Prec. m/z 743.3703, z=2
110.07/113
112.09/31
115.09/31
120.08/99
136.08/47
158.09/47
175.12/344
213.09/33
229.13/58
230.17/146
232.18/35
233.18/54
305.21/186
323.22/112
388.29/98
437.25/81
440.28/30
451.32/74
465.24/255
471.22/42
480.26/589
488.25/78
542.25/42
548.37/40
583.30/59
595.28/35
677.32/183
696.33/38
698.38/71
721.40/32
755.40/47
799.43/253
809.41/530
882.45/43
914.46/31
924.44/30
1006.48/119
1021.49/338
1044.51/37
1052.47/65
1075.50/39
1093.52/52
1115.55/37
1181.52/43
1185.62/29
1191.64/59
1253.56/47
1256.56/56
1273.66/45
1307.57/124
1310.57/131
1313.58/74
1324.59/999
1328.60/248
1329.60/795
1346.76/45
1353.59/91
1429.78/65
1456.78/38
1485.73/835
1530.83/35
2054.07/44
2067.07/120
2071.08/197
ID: (tmtpro)-C(cam)PDLTDSFAR
P(correct): 0.99
Molecular formula: C57[13C]7H101N15[15N]2O21S
Mass error: +0.4 ppm
Share of listed intensity explained: 45%
Bonds covered: 8 of 9
Protein match: Fibrinogen C domain containing 1 (Fibcd1, D4ADA1)
Position in protein: 98-107
Order not fixed by the main ion series: F8-A9
Fragment ions: 1485.73 prec | 480.26 y4 | 809.41 y7 | 175.12 y1 | 1021.49 y9 | 465.24 b1 | 305.21 tag ion | 677.32 b3 | 1006.48 b6 | 120.08 imm F | 437.25 a1 | 229.13 y2-17 | 1093.52 b7 | 158.09 y1-17 | 542.25 PDLTD internal | 1075.50 b7-18 | 696.33 y6 | 595.28 y5 | 112.09 imm R-17 | 924.44 y8

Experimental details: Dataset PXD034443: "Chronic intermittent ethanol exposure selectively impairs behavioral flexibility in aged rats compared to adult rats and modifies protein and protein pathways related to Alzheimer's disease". Taxon: Rattus norvegicus. Sample conditions: material: hippocampus; time: young adult (8 weeks old at start); tmt mix: ethanol gavage and water gavage rats; fraction: 19. Proteins were cut into peptides with trypsin. Recorded on Q Exactive HF.